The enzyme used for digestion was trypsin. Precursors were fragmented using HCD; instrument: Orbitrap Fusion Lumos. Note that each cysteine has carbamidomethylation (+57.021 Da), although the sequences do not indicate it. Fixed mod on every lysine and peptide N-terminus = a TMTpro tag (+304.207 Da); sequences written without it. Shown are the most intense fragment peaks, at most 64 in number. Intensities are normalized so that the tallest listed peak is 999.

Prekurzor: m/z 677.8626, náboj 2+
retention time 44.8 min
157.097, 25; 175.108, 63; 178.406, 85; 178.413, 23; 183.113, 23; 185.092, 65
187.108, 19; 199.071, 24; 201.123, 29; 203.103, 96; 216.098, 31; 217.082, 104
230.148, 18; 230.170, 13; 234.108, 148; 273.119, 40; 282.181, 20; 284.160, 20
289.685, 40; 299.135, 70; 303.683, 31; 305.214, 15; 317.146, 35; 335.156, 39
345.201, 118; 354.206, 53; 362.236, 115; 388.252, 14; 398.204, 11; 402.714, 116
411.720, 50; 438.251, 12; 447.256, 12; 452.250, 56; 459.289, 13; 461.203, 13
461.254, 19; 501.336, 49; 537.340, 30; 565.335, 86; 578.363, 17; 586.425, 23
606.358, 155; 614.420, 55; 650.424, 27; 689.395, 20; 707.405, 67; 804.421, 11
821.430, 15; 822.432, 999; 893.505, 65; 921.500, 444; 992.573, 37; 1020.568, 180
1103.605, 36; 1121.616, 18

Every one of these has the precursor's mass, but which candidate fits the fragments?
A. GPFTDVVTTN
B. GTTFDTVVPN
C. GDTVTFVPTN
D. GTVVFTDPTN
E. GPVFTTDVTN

Final answer: A, GPFTDVVTTN.

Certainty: near certain, 99%
Identified fragments: y2 = 234.108, y3 = 335.156, b1 = 362.236, b2 = 459.289, b3 = 606.358, b4 = 707.405, b5 = 822.432, b6 = 921.500, b7 = 1020.568, b8 = 1121.616, y2-H2O = 216.098, y2-NH3 = 217.082, y3-H2O = 317.146, b4-H2O = 689.395, b5-H2O = 804.421, b8-H2O = 1103.605, a3 = 578.363, a6 = 893.505, a7 = 992.573, internal TT-CO = 175.108, internal VT-H2O = 183.113, internal TT-H2O = 185.092, internal VT = 201.123, internal TT = 203.103, internal PFTD = 461.203, tag ion = 305.214